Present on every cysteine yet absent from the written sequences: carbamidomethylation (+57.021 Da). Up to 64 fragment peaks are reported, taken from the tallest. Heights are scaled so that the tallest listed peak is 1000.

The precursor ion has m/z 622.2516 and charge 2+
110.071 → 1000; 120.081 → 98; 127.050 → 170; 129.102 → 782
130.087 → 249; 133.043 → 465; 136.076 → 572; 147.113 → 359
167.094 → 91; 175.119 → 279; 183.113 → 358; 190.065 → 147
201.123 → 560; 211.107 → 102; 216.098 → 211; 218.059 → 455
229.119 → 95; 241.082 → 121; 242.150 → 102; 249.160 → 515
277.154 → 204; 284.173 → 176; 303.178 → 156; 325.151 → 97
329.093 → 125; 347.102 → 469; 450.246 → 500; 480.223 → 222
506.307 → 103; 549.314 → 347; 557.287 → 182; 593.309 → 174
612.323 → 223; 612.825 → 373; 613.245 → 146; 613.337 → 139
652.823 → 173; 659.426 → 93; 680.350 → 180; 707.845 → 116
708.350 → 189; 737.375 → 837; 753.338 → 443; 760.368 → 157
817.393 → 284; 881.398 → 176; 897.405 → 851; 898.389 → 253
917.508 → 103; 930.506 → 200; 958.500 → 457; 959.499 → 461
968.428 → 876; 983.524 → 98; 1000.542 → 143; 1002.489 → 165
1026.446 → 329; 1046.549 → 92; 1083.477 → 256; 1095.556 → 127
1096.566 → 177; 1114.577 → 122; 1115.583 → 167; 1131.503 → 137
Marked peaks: [(175.119, "y1"), (303.178, "y2"), (450.246, "y3"), (549.314, "y4"), (680.350, "y5"), (737.375, "y6"), (897.405, "y7"), (1026.446, "y8"), (1083.477, "y9"), (218.059, "b2"), (347.102, "b3"), (329.093, "b3-H2O"), (133.043, "a1"), (190.065, "a2"), (613.245, "precursor-H2O++"), (120.081, "F immonium")]
First choice: CGECGMVFQR (high)
PTMs: only the fixed ones; Molecular formula: C49H78N16O16S3; Calculated mass: 1242.4944 Da; Precursor error: -4.6 ppm; Matched intensity: 31%; From protein: Zinc finger and BTB domain-containing protein 11 (ZBTB11, O95625); Residues: 571-580; Species: Homo sapiens

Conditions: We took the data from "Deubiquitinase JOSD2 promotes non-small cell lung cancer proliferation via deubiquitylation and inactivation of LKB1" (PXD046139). Sample origin: Homo sapiens. Conditions of this sample: material: cell lysate affinity pull-down. The protease used was trypsin. Run on Q Exactive Plus, fragmented with HCD.